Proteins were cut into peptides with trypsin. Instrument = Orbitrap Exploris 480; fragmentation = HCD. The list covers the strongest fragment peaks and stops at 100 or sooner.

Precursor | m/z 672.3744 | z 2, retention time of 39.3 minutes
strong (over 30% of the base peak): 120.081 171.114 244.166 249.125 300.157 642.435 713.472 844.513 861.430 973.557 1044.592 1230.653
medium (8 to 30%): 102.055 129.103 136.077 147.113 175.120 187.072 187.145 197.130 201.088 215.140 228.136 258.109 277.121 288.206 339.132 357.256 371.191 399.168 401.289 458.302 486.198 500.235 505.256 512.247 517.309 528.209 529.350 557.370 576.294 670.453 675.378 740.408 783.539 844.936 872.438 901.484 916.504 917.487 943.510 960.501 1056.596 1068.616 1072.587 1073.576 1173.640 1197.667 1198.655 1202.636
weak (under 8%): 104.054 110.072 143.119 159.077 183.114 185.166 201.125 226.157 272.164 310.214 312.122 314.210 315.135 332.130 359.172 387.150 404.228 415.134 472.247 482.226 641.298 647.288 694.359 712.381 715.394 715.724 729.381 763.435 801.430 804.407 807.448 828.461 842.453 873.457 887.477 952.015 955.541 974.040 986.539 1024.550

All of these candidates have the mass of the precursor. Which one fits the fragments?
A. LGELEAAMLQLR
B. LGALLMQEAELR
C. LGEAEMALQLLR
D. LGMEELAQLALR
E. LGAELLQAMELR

Option: C; peptide: LGEAEMALQLLR. A count of matched b and y ions gives 8 for A, 5 for B, 15 for C, 5 for D and 7 for E.

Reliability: high, 99%
Matched peaks:
175.120: y(1)
288.206: y(2)
401.289: y(3)
529.350: y(4)
642.435: y(5)
713.472: y(6)
844.513: y(7)
973.557: y(8)
1044.592: y(9)
1173.640: y(10)
1230.653: y(11)
171.114: b(2)
300.157: b(3)
371.191: b(4)
500.235: b(5)
955.541: y(8)-H2O
482.226: b(5)-H2O
143.119: a(2)
272.164: a(3)
472.247: a(5)
258.109: GEA internal
332.130: AEM internal
387.150: GEAE internal
102.055: imm(E)
104.054: imm(M)
Apparently also in the isolation window: LTISGVDKELVGEVAAQMR (3+), giving b(2) 215.140, y(4) 505.256, y(5) 576.294, y(7) 804.407, y(8) 861.430, b(9) 943.510, y(9) 960.501, b(10) 1056.596